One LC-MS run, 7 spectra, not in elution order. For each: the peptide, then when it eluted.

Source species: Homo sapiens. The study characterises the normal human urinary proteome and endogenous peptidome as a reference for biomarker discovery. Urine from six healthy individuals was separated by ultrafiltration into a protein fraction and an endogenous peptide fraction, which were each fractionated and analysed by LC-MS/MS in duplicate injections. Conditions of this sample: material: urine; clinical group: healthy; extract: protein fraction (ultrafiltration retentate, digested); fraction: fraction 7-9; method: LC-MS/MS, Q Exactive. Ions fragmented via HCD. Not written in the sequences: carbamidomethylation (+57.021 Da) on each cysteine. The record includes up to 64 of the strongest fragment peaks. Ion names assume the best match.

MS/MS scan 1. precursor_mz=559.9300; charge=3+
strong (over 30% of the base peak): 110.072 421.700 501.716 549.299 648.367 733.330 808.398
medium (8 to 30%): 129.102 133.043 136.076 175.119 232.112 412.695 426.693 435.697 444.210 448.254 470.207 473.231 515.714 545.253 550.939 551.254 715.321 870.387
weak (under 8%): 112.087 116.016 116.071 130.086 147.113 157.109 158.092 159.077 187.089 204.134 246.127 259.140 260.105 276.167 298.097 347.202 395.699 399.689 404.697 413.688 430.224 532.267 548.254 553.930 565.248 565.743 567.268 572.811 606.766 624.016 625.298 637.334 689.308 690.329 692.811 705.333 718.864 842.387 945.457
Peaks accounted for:
| m/z | ion |
|---|---|
| 175.119 | y1 +R |
| 276.167 | y2 +T |
| 347.202 | y3 +A |
| 448.254 | y4 +T |
| 549.299 | y5 +T |
| 648.367 | y6 +V |
| 808.398 | y7 +C |
| 945.457 | y8 +H |
| 473.231 | y8²⁺ |
| 567.268 | y10²⁺ +ST |
| 430.224 | b3 +CLR |
| 545.253 | b4 +D |
| 733.330 | b6 +ST |
| 870.387 | b7 +H |
| 435.697 | b7²⁺ |
| 515.714 | b8²⁺ +C |
| 565.248 | b9²⁺ +V |
| 157.109 | y1-H2O |
| 158.092 | y1-NH3 |
| 259.140 | y2-NH3 |
| 532.267 | y5-NH3 |
| 395.699 | y7-H2O²⁺ |
| 715.321 | b6-H2O |
| 426.693 | b7-H2O²⁺ |
| 606.766 | b10-H2O²⁺ |
| 692.811 | b12-H2O²⁺ |
| 133.043 | a1 |
| 246.127 | a2 |
| 705.333 | a6 |
| 553.930 | precursor-H2O³⁺ |
| 232.112 | int(CV-CO) |
| 260.105 | int(CV) |
| 298.097 | int(HC) |
| 110.072 | immonium H |
| 112.087 | immonium R-NH3 |
ID: CLRDSTHCVTTATR (very high, 99%)
Recorded at 14.4 min

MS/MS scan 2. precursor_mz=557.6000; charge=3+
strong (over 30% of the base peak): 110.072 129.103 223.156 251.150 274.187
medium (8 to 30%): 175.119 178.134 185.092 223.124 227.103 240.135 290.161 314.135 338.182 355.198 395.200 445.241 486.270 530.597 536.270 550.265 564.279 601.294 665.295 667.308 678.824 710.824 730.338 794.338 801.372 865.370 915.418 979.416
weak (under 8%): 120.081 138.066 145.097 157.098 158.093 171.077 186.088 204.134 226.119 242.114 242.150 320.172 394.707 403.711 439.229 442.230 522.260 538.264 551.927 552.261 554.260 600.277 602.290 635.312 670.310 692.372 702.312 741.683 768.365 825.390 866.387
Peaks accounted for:
| m/z | ion |
|---|---|
| 175.119 | y1 +R |
| 274.187 | y2 +V |
| 550.265 | y4 +M(ox)E |
| 665.295 | y5 +D |
| 794.338 | y6 +E |
| 865.370 | y7 +A |
| 979.416 | y8 +N |
| 554.260 | y9²⁺ +K |
| 667.308 | y11²⁺ +PE |
| 710.824 | y12²⁺ +S |
| 251.150 | b2 +HL |
| 338.182 | b3 +S |
| 564.279 | b5 +PE |
| 692.372 | b6 +K |
| 403.711 | b7²⁺ +N |
| 439.229 | b8²⁺ +A |
| 158.093 | y1-NH3 |
| 486.270 | y4-CH4SO |
| 601.294 | y5-CH4SO |
| 730.338 | y6-CH4SO |
| 801.372 | y7-CH4SO |
| 915.418 | y8-CH4SO |
| 522.260 | y9-CH4SO²⁺ |
| 635.312 | y11-CH4SO²⁺ |
| 678.824 | y12-CH4SO²⁺ |
| 702.312 | y12-NH3²⁺ |
| 320.172 | b3-H2O |
| 394.707 | b7-H2O²⁺ |
| 395.200 | b7-NH3²⁺ |
| 552.261 | b10-H2O²⁺ |
| 223.156 | a2 |
| 536.270 | precursor-CH4SO³⁺ |
| 551.927 | precursor-NH3³⁺ |
| 157.098 | int(SP-CO) |
| 185.092 | int(SP) |
| 186.088 | int(NA) |
| 227.103 | int(PE) |
| 314.135 | int(SPE) |
| 355.198 | int(PEK) |
| 442.230 | int(SPEK) |
| 110.072 | immonium H |
ID: HLSPEKNAEDM(ox)EVR (very high, 99%)
Recorded at 13.5 min

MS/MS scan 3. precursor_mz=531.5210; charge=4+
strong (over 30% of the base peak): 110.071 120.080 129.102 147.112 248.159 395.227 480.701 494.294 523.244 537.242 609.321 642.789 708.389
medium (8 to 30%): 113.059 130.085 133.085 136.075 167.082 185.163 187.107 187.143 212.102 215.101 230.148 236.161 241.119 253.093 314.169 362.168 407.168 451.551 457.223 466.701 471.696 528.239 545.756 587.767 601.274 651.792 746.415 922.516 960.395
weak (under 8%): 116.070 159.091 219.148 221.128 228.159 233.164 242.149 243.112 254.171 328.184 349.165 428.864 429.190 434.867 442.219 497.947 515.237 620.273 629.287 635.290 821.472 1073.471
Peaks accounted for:
| m/z | ion |
|---|---|
| 147.112 | y1 +K |
| 248.159 | y2 +T |
| 395.227 | y3 +F |
| 494.294 | y4 +V |
| 609.321 | y5 +D |
| 708.389 | y6 +V |
| 821.472 | y7 +L |
| 922.516 | y8 +T |
| 253.093 | b2 +HD |
| 407.168 | b7²⁺ |
| 960.395 | b8 +F |
| 480.701 | b8²⁺ |
| 1073.471 | b9 +I |
| 537.242 | b9²⁺ |
| 601.274 | b10²⁺ +Q |
| 651.792 | b11²⁺ +T |
| 434.867 | b11³⁺ |
| 129.102 | y1-H2O |
| 130.085 | y1-NH3 |
| 230.148 | y2-H2O |
| 116.070 | y2-NH3²⁺ |
| 635.290 | b6-H2O |
| 471.696 | b8-H2O²⁺ |
| 528.239 | b9-H2O²⁺ |
| 642.789 | b11-H2O²⁺ |
| 187.107 | int(VD-CO) |
| 215.101 | int(VD) |
| 242.149 | int(IQ) |
| 314.169 | int(VDV) |
| 328.184 | int(LVD) |
| 362.168 | int(DVF) |
| 110.071 | immonium H |
| 120.080 | immonium F |
ID: HDQKGSCFIQTLVDVFTK (very high, 99%)
Recorded at 50.8 min

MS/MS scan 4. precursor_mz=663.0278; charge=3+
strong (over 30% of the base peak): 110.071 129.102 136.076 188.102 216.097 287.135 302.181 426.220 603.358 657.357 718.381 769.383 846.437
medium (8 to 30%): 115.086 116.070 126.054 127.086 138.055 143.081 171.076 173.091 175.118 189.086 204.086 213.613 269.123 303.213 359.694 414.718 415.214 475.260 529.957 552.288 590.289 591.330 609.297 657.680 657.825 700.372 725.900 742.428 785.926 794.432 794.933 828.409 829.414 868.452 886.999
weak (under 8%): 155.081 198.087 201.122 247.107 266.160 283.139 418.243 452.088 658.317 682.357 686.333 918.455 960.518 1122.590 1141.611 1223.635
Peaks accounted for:
| m/z | ion |
|---|---|
| 303.213 | y2 +RK |
| 418.243 | y3 +D |
| 603.358 | y5 +GK |
| 302.181 | y5²⁺ |
| 718.381 | y6 +N(deam) |
| 359.694 | y6²⁺ |
| 846.437 | y7 +Q |
| 1122.590 | y9 +YL |
| 1223.635 | y10 +T |
| 725.900 | y12²⁺ +KV |
| 794.432 | y13²⁺ +H |
| 591.330 | y15³⁺ +AL |
| 216.097 | b2 +NT |
| 287.135 | b3 +A |
| 129.102 | y1-H2O |
| 700.372 | y6-H2O |
| 829.414 | y7-NH3 |
| 414.718 | y7-H2O²⁺ |
| 415.214 | y7-NH3²⁺ |
| 785.926 | y13-NH3²⁺ |
| 198.087 | b2-H2O |
| 269.123 | b3-H2O |
| 188.102 | a2 |
| 657.357 | precursor-NH3³⁺ |
| 155.081 | int(TA-H2O) |
| 173.091 | int(TA) |
| 201.122 | int(VT) |
| 266.160 | int(HK) |
| 110.071 | immonium H |
| 136.076 | immonium Y |
| 794.933 | y13²⁺ 13C |
ID: NTALHKVTYLQN(deam)GKDRK (very high, 99%)
Recorded at 16.4 min

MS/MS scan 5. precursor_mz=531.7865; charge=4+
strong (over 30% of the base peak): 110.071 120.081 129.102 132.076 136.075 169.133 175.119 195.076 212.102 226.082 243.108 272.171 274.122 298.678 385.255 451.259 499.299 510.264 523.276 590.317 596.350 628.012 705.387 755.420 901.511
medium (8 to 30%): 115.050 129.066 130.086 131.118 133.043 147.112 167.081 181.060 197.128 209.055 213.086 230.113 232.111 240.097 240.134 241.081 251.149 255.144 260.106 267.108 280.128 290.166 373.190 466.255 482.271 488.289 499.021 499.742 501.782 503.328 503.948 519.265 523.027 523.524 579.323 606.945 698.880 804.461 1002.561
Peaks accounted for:
| m/z | ion |
|---|---|
| 147.112 | y1 +K |
| 503.328 | y4 +RVT |
| 705.387 | y6 +SD |
| 804.461 | y7 +V |
| 901.511 | y8 +P |
| 451.259 | y8²⁺ |
| 1002.561 | y9 +T |
| 501.782 | y9²⁺ |
| 698.880 | y12²⁺ +HEK |
| 466.255 | y12³⁺ |
| 755.420 | y13²⁺ +L |
| 503.948 | y13³⁺ |
| 590.317 | y15³⁺ +CV |
| 628.012 | y16³⁺ +L |
| 243.108 | b2 +NQ |
| 129.102 | y1-H2O |
| 130.086 | y1-NH3 |
| 226.082 | b2-NH3 |
| 373.190 | int(LCV) |
| 110.071 | immonium H |
| 133.043 | immonium C(cam) |
ID: NQLCVLHEKTPVSDRVTK (very high, 99%)
Recorded at 21.9 min

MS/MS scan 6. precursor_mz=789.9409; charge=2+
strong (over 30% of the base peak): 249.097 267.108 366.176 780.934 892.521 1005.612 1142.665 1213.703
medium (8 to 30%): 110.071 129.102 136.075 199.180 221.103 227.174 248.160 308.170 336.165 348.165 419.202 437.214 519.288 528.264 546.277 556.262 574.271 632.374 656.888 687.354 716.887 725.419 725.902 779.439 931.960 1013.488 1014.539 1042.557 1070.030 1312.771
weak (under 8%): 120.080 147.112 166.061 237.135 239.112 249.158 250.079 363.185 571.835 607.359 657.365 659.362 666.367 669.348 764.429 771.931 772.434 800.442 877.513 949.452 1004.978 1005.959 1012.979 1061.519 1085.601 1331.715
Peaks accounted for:
| m/z | ion |
|---|---|
| 147.112 | y1 +K |
| 248.160 | y2 +T |
| 363.185 | y3 +D |
| 519.288 | y4 +R |
| 632.374 | y5 +L |
| 779.439 | y6 +F |
| 892.521 | y7 +L |
| 1005.612 | y8 +L |
| 1142.665 | y9 +H |
| 571.835 | y9²⁺ |
| 1213.703 | y10 +A |
| 607.359 | y10²⁺ |
| 1312.771 | y11 +V |
| 656.888 | y11²⁺ |
| 725.419 | y12²⁺ +H |
| 267.108 | b2 +EH |
| 366.176 | b3 +V |
| 437.214 | b4 +A |
| 574.271 | b5 +H |
| 687.354 | b6 +L |
| 800.442 | b7 +L |
| 1331.715 | b11 |
| 666.367 | b11²⁺ |
| 716.887 | b12²⁺ +T |
| 129.102 | y1-H2O |
| 249.097 | b2-H2O |
| 348.165 | b3-H2O |
| 419.202 | b4-H2O |
| 556.262 | b5-H2O |
| 669.348 | b6-H2O |
| 239.112 | a2 |
| 546.277 | a5 |
| 659.362 | a6 |
| 780.934 | precursor-H2O²⁺ |
| 199.180 | int(LL-CO) |
| 227.174 | int(LL) |
| 237.135 | int(HV) |
| 308.170 | int(HVA) |
| 110.071 | immonium H |
| 120.080 | immonium F |
ID: EHVAHLLFLRDTK (very high, 99%)
Recorded at 27.8 min

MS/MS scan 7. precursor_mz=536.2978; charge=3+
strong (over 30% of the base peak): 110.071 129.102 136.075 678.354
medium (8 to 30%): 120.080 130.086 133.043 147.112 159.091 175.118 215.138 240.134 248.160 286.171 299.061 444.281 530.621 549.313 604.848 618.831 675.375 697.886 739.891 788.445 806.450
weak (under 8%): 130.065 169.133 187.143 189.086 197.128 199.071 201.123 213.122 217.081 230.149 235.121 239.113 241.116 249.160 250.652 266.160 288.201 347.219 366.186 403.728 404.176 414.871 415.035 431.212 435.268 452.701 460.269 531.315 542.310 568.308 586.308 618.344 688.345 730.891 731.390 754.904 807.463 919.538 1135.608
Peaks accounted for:
| m/z | ion |
|---|---|
| 175.118 | y1 +R |
| 288.201 | y2 +I |
| 435.268 | y3 +F |
| 549.313 | y4 +N |
| 678.354 | y5 +E |
| 806.450 | y6 +K |
| 403.728 | y6²⁺ |
| 919.538 | y7 +L |
| 460.269 | y7²⁺ |
| 1135.608 | y9 +SE |
| 568.308 | y9²⁺ |
| 618.831 | y10²⁺ +T |
| 675.375 | y11²⁺ +L |
| 739.891 | y12²⁺ +E |
| 688.345 | b6 |
| 788.445 | y6-H2O |
| 730.891 | y12-H2O²⁺ |
| 240.134 | b2-H2O |
| 241.116 | b2-NH3 |
| 230.149 | a2 |
| 530.621 | precursor-NH3³⁺ |
| 431.212 | int(ELTS) |
| 120.080 | immonium F |
| 731.390 | y12-H2O²⁺ 13C |
ID: KELTSELKENFIR (very high, 99%)
Recorded at 28.4 min